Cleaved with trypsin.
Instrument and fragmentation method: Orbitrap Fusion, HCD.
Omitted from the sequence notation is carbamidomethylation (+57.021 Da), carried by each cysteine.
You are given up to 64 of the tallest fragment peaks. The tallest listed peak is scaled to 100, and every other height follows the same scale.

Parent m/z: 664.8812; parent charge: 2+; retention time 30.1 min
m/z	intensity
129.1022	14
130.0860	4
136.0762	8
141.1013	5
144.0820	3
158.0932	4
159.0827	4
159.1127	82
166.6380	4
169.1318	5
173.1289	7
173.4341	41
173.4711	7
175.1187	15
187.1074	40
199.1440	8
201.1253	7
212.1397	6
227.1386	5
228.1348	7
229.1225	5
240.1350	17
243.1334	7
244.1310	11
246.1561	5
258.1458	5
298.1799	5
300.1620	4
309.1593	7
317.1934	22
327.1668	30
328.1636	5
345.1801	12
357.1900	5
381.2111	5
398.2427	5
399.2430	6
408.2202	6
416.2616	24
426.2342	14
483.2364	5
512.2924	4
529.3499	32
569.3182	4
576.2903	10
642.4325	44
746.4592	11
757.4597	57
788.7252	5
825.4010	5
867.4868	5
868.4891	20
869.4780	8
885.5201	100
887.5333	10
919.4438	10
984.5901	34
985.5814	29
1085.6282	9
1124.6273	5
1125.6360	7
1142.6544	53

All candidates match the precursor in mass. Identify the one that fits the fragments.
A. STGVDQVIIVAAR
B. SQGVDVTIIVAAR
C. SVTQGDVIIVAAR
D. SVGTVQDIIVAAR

Choice D, SVGTVQDIIVAAR.

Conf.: secure
Matched peaks: y1 = 175.1187, y2 = 246.1561, y3 = 317.1934, y4 = 416.2616, y5 = 529.3499, y6 = 642.4325, y7 = 757.4597, y8 = 885.5201, y9 = 984.5901, y10 = 1085.6282, y11 = 1142.6544, b2 = 187.1074, b3 = 244.1310, b4 = 345.1801, y1-17 = 158.0932, y3-17 = 300.1620, y4-17 = 399.2430, y8-17 = 868.4891, y11-18 = 1124.6273, y11-17 = 1125.6360, b4-18 = 327.1668, b5-18 = 426.2342, a2 = 159.1127, TV-28 internal = 173.1289, TV internal = 201.1253, VQ internal = 228.1348, VGT-18 internal = 240.1350, VGT internal = 258.1458